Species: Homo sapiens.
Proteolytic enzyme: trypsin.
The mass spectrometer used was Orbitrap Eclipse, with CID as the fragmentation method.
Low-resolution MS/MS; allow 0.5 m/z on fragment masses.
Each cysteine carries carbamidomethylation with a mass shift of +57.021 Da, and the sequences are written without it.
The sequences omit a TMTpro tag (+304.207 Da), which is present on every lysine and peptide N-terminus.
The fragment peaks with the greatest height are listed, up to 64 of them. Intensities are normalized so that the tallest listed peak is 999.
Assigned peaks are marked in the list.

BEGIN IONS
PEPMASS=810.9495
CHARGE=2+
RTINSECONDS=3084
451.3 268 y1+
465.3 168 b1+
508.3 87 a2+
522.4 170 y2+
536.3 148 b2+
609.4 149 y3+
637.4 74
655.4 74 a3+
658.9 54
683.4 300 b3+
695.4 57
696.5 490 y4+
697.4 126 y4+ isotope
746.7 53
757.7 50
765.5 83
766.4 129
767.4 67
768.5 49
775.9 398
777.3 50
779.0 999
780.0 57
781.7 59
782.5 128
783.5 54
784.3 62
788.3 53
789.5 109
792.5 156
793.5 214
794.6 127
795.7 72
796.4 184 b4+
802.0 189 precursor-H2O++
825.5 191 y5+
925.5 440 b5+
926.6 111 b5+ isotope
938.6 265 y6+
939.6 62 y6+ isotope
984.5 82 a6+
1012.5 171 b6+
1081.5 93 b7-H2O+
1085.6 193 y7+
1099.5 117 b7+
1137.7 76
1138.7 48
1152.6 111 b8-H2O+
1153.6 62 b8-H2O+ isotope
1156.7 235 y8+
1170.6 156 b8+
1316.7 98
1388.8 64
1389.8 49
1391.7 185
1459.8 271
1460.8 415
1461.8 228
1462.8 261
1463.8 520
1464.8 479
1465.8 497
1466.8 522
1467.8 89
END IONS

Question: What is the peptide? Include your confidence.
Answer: CAFLESSAK
Estimated probability: 99%
Close rivals: nothing close

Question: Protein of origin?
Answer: Ras-related protein Rap-1A (RAP1A, P62834), residues 141 to 149; it is shared, with other genes numbering 2.